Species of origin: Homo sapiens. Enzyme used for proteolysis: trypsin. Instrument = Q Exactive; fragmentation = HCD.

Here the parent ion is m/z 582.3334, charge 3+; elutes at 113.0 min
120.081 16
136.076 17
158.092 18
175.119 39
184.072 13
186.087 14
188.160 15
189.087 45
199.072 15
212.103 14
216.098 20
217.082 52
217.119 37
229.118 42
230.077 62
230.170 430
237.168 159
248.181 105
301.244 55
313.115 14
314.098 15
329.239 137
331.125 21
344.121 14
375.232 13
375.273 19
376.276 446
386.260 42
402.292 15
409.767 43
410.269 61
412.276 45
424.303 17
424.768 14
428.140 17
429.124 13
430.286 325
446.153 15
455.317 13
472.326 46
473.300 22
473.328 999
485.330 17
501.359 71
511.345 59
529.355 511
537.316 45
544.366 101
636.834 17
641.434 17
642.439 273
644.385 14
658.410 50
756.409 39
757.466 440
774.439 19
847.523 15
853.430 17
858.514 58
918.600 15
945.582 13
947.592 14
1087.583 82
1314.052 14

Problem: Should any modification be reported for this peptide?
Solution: Yes, the peptide has a TMT 6/10/11-plex tag on the N-terminus and a TMT 6/10/11-plex tag on K12.

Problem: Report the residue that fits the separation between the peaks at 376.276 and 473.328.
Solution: The observed gap, 97.052, agrees with the residue mass of proline (P), 97.053.

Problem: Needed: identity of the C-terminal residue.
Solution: Lysine (K)

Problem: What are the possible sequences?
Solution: (+229.16)-VTVLDTNDNAPK(+229.16)
Conf.: 99%
Other contenders: none

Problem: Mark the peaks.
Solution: 158.092 (int NA-28); 186.087 (int NA); 189.087 (int DT-28); 199.072 (int DT-18); 216.098 (int TN); 217.082 (int DT); 229.118 (int LD); 230.077 (int ND); 230.170 (tag ion); 237.168 (y2(2+)); 301.244 (a1); 313.115 (int DTN-18); 329.239 (b1); 331.125 (int DTN); 344.121 (int NDN); 376.276 (y1); 402.292 (a2); 412.276 (b2-18); 430.286 (b2); 446.153 (int DTND); 455.317 (y2-18); 473.328 (y2); 501.359 (a3); 511.345 (b3-18); 529.355 (b3); 544.366 (y3); 642.439 (b4); 658.410 (y4); 756.409 (y5-17); 757.466 (b5); 858.514 (b6); 1087.583 (b8)